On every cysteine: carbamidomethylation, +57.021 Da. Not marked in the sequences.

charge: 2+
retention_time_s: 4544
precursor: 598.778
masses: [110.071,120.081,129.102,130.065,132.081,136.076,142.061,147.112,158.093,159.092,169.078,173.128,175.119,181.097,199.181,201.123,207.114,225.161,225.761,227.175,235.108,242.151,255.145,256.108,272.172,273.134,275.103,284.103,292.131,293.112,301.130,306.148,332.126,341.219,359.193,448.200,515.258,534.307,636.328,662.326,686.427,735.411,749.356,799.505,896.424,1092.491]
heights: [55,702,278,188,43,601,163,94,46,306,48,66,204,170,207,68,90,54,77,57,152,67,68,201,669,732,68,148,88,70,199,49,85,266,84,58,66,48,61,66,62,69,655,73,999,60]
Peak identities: y1 +R at 175.119, y2 +P at 272.172, y4 +NE at 515.258, y5 +F at 662.326, y6 +S at 749.356, y7 +F at 896.424, b2 +NW at 301.130, b3 +F at 448.200, y1-NH3 at 158.093, y2-NH3 at 255.145, b2-NH3 at 284.103, a2 at 273.134, int. FS-CO at 207.114, int. FS at 235.108, Imm-F at 120.081, Imm-W at 159.092
Best hit: NWFSFNEPR
How sure: secure
Formula: C56H73N15O15
Monoisotopic mass: 1195.5411 Da
Matched intensity: 59%
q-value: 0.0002
Precursor neutral mass: 1195.541 Da
Stretches of unproven order: N1-W2, N6-E7

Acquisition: Sample from Solanum lycopersicum. The sample: strain: Micro-Tom; material: stamens from 10 mm floral buds. Digest: trypsin. Instrument | Q Exactive.